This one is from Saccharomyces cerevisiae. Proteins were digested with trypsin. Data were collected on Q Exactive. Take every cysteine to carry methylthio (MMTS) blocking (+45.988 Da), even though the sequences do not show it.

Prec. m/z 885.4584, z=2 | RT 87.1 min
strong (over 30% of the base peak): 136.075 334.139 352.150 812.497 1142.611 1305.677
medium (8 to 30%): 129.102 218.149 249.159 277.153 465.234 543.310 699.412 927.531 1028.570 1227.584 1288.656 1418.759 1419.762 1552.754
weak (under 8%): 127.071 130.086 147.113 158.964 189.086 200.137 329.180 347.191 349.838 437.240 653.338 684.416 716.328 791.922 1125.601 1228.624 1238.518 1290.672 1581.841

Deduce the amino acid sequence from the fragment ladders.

Neutral precursor mass: 1768.902 Da, from m/z 885.4584 at charge 2+.

Stepping through the y ions from the C-terminus, beginning from water plus a proton (19.018):
y1 147.113: +128.095 = K
y2 218.149: +71.036 = A
y3 347.191: +129.042 = E
y5 543.310: +196.119 = a gap that may be P + V (this step gives no order)
y6 699.412: +156.102 = R
y7 812.497: +113.085 = L/I
y8 927.531: +115.034 = D
y9 1028.570: +101.039 = T
y10 1142.611: +114.041 = N
y11 1305.677: +163.066 = Y
y12 1418.759: +113.082 = L/I
y13 1581.841: +163.082 = Y
Last y ion to whole peptide (MH+): 188.07 = a gap that may be G + M, or S + T (this step gives no order)

Reading from the N-terminal end, the b series starts at a proton (1.007):
b2 189.086: +188.079 = a gap that may be G + M, or S + T (this step gives no order)
b3 352.150: +163.064 = Y
b4 465.234: +113.084 = L/I
b? 1227.584: +762.350 = a stretch that the mass alone does not identify
b? 1552.754: +325.170 = a stretch that the mass alone does not identify
From the last b ion to the whole peptide (MH+ - H2O): 199.14 = a gap that may be A + K (this step gives no order)

Together the steps give (188.079 Da)YLYNTDLR(196.119 Da)EAK, with each open stretch written as its mass. Any L could be I.

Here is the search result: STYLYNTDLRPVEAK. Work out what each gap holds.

188.079: ST, 188.080 by calculation
196.119: PV, 196.121 by calculation
The peptide's calculated mass is 1768.900 Da.

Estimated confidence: 99%
Peak labels:
y1-18: 129.102
y1-17: 130.086
imm. Y: 136.075
y1: 147.113
b2: 189.086
y2-18: 200.137
y2: 218.149
int(YL-28): 249.159
int(YL): 277.153
y3-18: 329.180
b3-18: 334.139
y3: 347.191
b3: 352.150
a4: 437.240
b4: 465.234
y5: 543.310
y11^2: 653.338
y6: 699.412
y7: 812.497
y8: 927.531
y9: 1028.570
y10: 1142.611
b10: 1227.584
y11-17: 1288.656
y11: 1305.677
y12: 1418.759
y12 iso1: 1419.762
b13: 1552.754
y13: 1581.841